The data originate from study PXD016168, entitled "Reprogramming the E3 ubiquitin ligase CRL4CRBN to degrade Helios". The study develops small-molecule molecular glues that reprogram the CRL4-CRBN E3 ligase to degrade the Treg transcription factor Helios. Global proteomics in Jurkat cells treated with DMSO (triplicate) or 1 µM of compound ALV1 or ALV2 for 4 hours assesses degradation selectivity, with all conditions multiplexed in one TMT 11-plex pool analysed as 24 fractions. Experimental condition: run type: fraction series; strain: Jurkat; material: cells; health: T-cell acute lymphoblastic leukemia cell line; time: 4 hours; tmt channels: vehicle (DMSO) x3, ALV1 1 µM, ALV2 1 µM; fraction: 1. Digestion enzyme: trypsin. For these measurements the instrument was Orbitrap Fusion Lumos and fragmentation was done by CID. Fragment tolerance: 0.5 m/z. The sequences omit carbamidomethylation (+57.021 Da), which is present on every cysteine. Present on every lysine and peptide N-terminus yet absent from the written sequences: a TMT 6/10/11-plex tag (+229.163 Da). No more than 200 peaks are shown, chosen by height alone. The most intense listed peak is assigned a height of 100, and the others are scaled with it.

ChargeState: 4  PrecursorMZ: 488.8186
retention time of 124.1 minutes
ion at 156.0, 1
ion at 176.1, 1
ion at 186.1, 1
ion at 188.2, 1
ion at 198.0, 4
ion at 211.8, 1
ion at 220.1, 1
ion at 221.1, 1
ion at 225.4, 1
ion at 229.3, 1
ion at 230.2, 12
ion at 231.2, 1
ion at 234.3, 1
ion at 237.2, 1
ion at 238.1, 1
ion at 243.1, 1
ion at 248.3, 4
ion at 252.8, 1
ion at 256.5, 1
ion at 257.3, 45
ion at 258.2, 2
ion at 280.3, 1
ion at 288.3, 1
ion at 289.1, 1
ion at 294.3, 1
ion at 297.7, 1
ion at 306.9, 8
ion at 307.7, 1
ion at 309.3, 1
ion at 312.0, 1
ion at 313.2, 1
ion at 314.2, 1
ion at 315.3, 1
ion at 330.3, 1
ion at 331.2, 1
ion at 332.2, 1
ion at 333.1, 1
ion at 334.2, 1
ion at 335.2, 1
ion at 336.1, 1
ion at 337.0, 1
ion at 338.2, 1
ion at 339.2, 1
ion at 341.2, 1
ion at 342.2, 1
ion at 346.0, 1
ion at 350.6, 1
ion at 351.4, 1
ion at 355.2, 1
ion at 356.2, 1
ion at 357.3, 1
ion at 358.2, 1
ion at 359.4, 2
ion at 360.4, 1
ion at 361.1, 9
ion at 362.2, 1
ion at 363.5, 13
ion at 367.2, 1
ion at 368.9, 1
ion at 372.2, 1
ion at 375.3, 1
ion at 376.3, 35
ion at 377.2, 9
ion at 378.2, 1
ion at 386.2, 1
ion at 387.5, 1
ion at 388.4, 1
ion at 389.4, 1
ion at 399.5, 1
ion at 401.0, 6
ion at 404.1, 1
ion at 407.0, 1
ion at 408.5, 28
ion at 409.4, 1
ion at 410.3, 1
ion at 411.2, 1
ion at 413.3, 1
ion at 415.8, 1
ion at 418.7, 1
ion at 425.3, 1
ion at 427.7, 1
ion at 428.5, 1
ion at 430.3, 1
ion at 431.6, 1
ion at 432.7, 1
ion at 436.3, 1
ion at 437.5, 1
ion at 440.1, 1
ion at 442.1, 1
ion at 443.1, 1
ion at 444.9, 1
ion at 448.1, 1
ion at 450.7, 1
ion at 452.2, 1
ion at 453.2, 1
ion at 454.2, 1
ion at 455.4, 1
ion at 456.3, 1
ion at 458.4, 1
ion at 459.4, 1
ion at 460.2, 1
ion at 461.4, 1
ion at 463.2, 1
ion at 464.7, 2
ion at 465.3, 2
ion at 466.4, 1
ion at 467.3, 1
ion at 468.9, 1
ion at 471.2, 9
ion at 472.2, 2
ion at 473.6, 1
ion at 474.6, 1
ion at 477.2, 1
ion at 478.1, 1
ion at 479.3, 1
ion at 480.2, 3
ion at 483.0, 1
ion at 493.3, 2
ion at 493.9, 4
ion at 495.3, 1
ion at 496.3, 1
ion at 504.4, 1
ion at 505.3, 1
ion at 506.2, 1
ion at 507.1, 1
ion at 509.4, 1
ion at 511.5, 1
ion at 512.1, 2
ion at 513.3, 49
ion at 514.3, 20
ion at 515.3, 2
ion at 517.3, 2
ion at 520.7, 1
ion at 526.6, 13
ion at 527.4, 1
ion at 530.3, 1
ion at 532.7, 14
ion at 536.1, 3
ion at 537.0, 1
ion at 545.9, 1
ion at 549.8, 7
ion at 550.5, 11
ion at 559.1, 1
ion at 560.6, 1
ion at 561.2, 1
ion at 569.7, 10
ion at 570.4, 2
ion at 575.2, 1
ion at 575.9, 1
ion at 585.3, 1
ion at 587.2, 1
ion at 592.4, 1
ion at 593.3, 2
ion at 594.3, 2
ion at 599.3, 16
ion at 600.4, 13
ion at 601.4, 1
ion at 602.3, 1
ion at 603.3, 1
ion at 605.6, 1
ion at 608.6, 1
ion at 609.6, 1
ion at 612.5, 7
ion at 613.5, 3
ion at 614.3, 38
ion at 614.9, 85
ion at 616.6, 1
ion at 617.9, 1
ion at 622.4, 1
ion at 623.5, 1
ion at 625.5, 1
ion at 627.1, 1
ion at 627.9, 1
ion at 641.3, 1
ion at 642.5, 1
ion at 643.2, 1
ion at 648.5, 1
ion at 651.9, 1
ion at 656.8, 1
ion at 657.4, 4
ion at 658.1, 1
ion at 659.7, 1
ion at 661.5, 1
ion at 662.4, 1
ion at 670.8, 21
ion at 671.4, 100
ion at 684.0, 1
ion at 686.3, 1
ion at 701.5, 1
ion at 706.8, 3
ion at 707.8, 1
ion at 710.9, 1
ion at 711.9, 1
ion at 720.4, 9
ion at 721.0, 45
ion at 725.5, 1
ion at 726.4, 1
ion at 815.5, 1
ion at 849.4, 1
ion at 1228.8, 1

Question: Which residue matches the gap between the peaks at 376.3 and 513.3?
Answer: Delta = 137.0; match: histidine (H) (residue mass 137.1).

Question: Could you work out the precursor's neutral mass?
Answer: From (m/z − 1.00728) × 4 we get 1951.245 Da.

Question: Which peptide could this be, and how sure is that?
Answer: {"KLDIGLELVHK": "99%"}

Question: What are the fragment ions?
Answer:
257.3: y2++
306.9: y3++
363.5: y4++
376.3: y1+
377.2: y1+ M+1
408.5: b3++
493.3: b5++
513.3: y2+
514.3: y2+ M+1
526.6: b10+++
549.8: b6++
569.7: y8++
612.5: y3+
613.5: y3+ M+1
614.3: b7++
671.4: b8++
720.4: b9++

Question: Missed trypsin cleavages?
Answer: The number of missed sites is 1: after K1.

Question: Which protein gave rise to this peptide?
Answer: Tudor and KH domain-containing protein (TDRKH, Q9Y2W6), residues 479 to 489.

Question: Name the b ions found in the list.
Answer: b3, b5, b6, b7, b8, b9 and b10.

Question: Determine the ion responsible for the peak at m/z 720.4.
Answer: The peak at m/z 720.4 is assigned to b9++, which represents the first 9 residues (KLDIGLELV), charge 2+.